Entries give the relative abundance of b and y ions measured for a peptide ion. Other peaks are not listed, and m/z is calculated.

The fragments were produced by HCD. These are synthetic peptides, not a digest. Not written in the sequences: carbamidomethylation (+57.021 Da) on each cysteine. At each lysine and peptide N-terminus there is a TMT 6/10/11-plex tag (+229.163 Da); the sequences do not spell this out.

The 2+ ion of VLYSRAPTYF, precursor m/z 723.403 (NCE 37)
• 166.086 | 130 (y(1))
• 329.150 | 310 (y(2))
• 329.239 | 670 (b(1))
• 424.763 | 570 (b(5)^2)
• 442.323 | 450 (b(2))
• 460.282 | 80 (b(6)^2)
• 508.808 | 60 (b(7)^2)
• 527.250 | 230 (y(4))
• 559.332 | 160 (b(8)^2)
• 598.287 | 60 (y(5))
• 605.386 | 450 (b(3))
• 640.864 | 150 (b(9)^2)
• 692.418 | 230 (b(4))
• 754.388 | 70 (y(6))
• 841.420 | 210 (y(7))
• 848.519 | 80 (b(5))
• 1004.484 | 470 (y(8))
• 1117.568 | 1000 (y(9))

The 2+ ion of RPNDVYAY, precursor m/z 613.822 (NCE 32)
• 182.081 | 240 (y(1))
• 253.118 | 150 (y(2))
• 356.701 | 1000 (b(4)^2)
• 386.271 | 60 (b(1))
• 406.235 | 290 (b(5)^2)
• 416.182 | 10 (y(3))
• 487.766 | 590 (b(6)^2)
• 523.285 | 390 (b(7)^2)
• 712.394 | 310 (b(4))
• 811.462 | 200 (b(5))
• 974.526 | 160 (b(6))
• 1045.563 | 80 (b(7))

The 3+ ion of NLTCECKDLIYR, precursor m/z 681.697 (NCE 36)
• 175.119 | 430 (y(1))
• 338.182 | 80 (y(2))
• 344.213 | 220 (b(1))
• 451.266 | 50 (y(3))
• 457.297 | 170 (b(2))
• 518.821 | 20 (y(6)^2)
• 558.345 | 120 (b(3))
• 564.350 | 590 (y(4))
• 598.837 | 110 (y(7)^2)
• 663.358 | 50 (y(8)^2)
• 679.377 | 60 (y(5))
• 682.857 | 50 (b(7)^2)
• 718.376 | 90 (b(4))
• 740.370 | 1000 (b(8)^2)
• 743.373 | 50 (y(9)^2)
• 793.897 | 110 (y(10)^2)
• 796.912 | 330 (b(9)^2)
• 847.418 | 120 (b(5))
• 850.439 | 150 (y(11)^2)
• 853.455 | 200 (b(10)^2)
• 934.986 | 260 (b(11)^2)
• 1007.449 | 30 (b(6))
• 1196.666 | 30 (y(7))
• 1485.739 | 40 (y(9))
• 1586.787 | 20 (y(10))

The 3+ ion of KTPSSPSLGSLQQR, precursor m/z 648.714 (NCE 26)
• 175.119 | 320 (y(1))
• 294.218 | 140 (b(1)^2)
• 303.178 | 40 (y(2))
• 344.742 | 610 (b(2)^2)
• 431.236 | 50 (y(3))
• 436.784 | 380 (b(4)^2)
• 480.300 | 1000 (b(5)^2)
• 493.275 | 310 (y(9)^2)
• 536.791 | 50 (y(10)^2)
• 544.320 | 50 (y(4))
• 572.342 | 410 (b(7)^2)
• 587.428 | 120 (b(1))
• 628.884 | 370 (b(8)^2)
• 631.352 | 110 (y(5))
• 657.395 | 310 (b(9)^2)
• 688.374 | 440 (y(6))
• 688.476 | 80 (b(2))
• 700.911 | 430 (b(10)^2)
• 757.453 | 240 (b(11)^2)
• 801.458 | 180 (y(7))
• 821.482 | 310 (b(12)^2)
• 885.512 | 190 (b(13)^2)
• 888.490 | 170 (y(8))
• 959.593 | 170 (b(5))
• 985.543 | 620 (y(9))
• 1072.575 | 130 (y(10))
• 1159.607 | 60 (y(11))
• 1256.659 | 230 (y(12))
• 1357.707 | 60 (y(13))

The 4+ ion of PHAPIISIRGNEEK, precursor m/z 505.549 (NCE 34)
• 232.645 | 360 (b(2)^2)
• 268.163 | 170 (b(3)^2)
• 316.690 | 110 (b(4)^2)
• 327.223 | 10 (b(1))
• 373.232 | 80 (b(5)^2)
• 376.276 | 120 (y(1))
• 464.282 | 380 (b(2))
• 481.267 | 50 (y(6)^2)
• 495.626 | 110 (y(11)^3)
• 505.318 | 520 (y(2))
• 535.319 | 430 (b(3))
• 537.809 | 60 (y(7)^2)
• 581.325 | 490 (y(8)^2)
• 634.361 | 10 (y(3))
• 637.867 | 1000 (y(9)^2)
• 694.409 | 300 (y(10)^2)
• 742.935 | 390 (y(11)^2)
• 745.456 | 20 (b(5))
• 778.454 | 20 (y(12)^2)
• 805.425 | 20 (y(5))

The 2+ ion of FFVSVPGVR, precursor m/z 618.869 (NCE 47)
• 175.119 | 1000 (y(1))
• 274.187 | 60 (y(2))
• 331.209 | 36 (y(3))
• 377.239 | 845 (b(1))
• 428.262 | 690 (y(4))
• 524.307 | 976 (b(2))
• 527.330 | 119 (y(5))
• 614.362 | 190 (y(6))
• 623.375 | 655 (b(3))
• 710.407 | 833 (b(4))
• 713.430 | 143 (y(7))
• 809.476 | 95 (b(5))
• 860.499 | 214 (y(8))
• 963.550 | 36 (b(7))